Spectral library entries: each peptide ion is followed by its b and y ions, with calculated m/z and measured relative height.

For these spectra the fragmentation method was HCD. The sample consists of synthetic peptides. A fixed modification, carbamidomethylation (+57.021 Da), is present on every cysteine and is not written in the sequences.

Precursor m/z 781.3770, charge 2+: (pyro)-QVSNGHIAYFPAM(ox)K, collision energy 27
147.113;19 "y1"
294.148;29 "y2"
365.185;9 "y3"
462.238;100 "y4"
469.204;7 "b5"
547.279;12 "y9++"
550.762;5 "b10++"
575.789;6 "y10++"
599.288;4 "b11++"
606.263;68 "b6"
609.307;29 "y5"
632.811;10 "y11++"
676.327;12 "y12++"
719.347;58 "b7"
772.370;45 "y6"
790.384;43 "b8"
843.407;43 "y7"
953.448;55 "b9"
956.491;28 "y8"
1093.550;3 "y9"
1100.516;75 "b10"
1268.606;18 "b12"
1415.641;8 "b13"

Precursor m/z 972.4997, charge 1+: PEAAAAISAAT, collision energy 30
227.103;18 "b2"
298.140;50 "b3"
369.177;42 "b4"
440.214;43 "b5"
511.251;100 "b6"
624.335;21 "b7"
711.367;9 "b8"
782.404;7 "b9"
853.441;6 "b10"

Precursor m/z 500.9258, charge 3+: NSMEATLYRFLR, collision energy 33
175.119;13 "y1"
202.082;10 "b2"
288.203;2 "y2"
333.123;3 "b3"
377.722;3 "y5++"
434.264;3 "y6++"
435.271;3 "y3"
484.787;18 "y7++"
520.306;57 "y8++"
584.827;100 "y9++"
650.348;73 "y10++"
693.864;35 "y11++"

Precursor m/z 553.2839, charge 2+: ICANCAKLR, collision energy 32
175.119;50 "y1"
274.122;32 "b2"
288.203;13 "y2"
345.159;6 "b3"
416.727;9 "y7++"
466.228;8 "b8++"
487.335;12 "y4"
496.742;93 "y8++"
647.366;14 "y5"
761.409;35 "y6"
832.446;100 "y7"
992.476;42 "y8"

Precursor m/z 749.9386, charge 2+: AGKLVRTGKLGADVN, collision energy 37
129.066;11 "b2"
133.061;31 "y1"
232.129;10 "y2"
257.161;24 "b3"
370.245;52 "b4"
456.293;14 "b9++"
469.313;19 "b5"
512.835;22 "b10++"
541.346;13 "b11++"
576.864;27 "b12++"
625.414;31 "b6"
634.378;100 "b13++"
683.912;16 "b14++"
726.462;7 "b7"
783.484;25 "b8"
911.578;49 "b9"
1024.663;16 "b10"
1081.684;12 "b11"
1129.632;16 "y11"
1152.721;8 "b12"
1242.716;7 "y12"
1267.748;29 "b13"

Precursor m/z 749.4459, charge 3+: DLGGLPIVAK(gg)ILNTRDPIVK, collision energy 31
147.113;2 "y1"
229.118;7 "b2"
246.181;3 "y2"
286.140;4 "b3"
343.161;25 "b4"
456.245;11 "b5"
456.318;14 "y4"
705.925;2 "y11++"
741.444;6 "y12++"
790.978;8 "y13++"
847.520;3 "y14++"
896.046;100 "y15++"
942.537;1 "y8"
952.588;3 "y16++"
981.099;5 "y17++"
1009.610;25 "y18++"
1055.621;2 "y9"
1168.705;1 "y10"

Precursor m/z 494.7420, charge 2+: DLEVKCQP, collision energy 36
116.071;100 "y1"
229.118;74 "b2"
244.129;3 "y2"
358.161;47 "b3"
404.160;16 "y3"
457.229;8 "b4"
532.255;22 "y4"
585.324;2 "b5"
631.323;16 "y5"
745.355;13 "b6"
760.366;10 "y6"
873.413;5 "b7"